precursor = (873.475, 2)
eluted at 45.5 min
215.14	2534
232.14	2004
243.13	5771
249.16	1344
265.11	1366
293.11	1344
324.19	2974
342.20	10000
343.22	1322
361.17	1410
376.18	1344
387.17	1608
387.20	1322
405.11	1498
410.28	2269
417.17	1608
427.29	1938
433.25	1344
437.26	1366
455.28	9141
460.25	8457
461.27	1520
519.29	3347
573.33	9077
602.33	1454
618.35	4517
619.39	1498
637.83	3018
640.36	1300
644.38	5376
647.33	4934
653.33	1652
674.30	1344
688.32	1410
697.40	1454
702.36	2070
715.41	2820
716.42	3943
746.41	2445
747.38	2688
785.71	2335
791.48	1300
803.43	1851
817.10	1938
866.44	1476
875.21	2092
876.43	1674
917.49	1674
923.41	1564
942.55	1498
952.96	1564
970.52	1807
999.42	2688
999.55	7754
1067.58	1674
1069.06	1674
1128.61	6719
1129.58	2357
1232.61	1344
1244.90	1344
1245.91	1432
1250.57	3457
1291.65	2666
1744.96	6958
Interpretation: ELVIYQ[Deamidated]GLNAALLDGR
Probability: 0.99
PTMs: deamidation on Q6; Matched intensity: 51%; Bonds covered: 12 of 15; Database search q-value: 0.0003; From protein: Vitamin B12 receptor (CCNA_01826, A0A0H3C7I0); Location: 275-290
Fragment ions:
- a2, 215.14
- y2, 232.14
- b2, 243.13
- int(YQ[Deamidated]), 293.11
- b3-18, 324.19
- b3, 342.20
- b4, 455.28
- y4, 460.25
- y5, 573.33
- b5, 618.35
- y12-17^2+, 637.83
- y6, 644.38
- y7-18, 697.40
- y7, 715.41
- b6, 747.38
- b8, 917.49
- y9, 942.55
- y10, 999.55
- y11, 1128.61
- y12, 1291.65

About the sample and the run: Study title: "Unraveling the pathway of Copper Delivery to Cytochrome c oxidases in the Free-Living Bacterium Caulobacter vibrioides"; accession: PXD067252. This sample is of Caulobacter vibrioides NA1000 origin. Recorded for this sample: strain: NA1000; material: whole cells. Cleaved with trypsin. Measured on timsTOF Pro.